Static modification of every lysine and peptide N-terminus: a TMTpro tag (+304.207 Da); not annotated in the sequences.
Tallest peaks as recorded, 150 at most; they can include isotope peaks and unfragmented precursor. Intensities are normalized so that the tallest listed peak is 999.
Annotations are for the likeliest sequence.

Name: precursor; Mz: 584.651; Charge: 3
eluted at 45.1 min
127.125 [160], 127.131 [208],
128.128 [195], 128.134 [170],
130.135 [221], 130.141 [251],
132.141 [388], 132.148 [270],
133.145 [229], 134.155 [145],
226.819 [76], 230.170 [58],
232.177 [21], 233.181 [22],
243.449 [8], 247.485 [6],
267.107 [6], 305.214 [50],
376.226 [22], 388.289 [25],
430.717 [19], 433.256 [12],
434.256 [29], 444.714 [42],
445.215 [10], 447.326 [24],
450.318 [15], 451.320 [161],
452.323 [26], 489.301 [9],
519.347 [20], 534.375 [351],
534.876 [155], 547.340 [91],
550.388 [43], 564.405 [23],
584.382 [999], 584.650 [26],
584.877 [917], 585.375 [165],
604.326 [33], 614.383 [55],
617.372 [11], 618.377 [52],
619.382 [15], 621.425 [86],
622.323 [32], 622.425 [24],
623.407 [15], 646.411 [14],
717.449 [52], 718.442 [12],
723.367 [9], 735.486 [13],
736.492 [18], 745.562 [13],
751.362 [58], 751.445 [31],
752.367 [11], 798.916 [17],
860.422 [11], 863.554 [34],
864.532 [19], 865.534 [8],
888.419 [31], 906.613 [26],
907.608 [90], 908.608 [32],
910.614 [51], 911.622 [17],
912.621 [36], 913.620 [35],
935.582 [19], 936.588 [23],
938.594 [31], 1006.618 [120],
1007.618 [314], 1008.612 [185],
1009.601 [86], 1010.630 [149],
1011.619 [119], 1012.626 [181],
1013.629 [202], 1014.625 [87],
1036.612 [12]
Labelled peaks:
ion	m/z
y1	451.32
y2	614.38
y3	751.45
y3++	376.23
y4	864.53
b3	622.32
b4	751.36
b5	888.42
b5++	444.71
a4	723.37
a5	860.42
p+++	584.65
tag ion	305.21
reporter	127.13
reporter	127.13
reporter	128.13
reporter	128.13
reporter	130.14
reporter	130.14
reporter	132.14
reporter	132.15
reporter	133.15
reporter	134.16
b5++ isotope	445.22
y1 isotope	452.32
b4 isotope	752.37
y4 isotope	865.53
Best hit: MADEHLHYK
Reliability: fairly confident
Mods: only the fixed ones | Chemical formula: C66[13C]14H124N16[15N]4O21S | Intensity explained: 35% | Order taken from the database: M1-D3

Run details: Cleaved with trypsin. Acquisition was done on Orbitrap Fusion Lumos.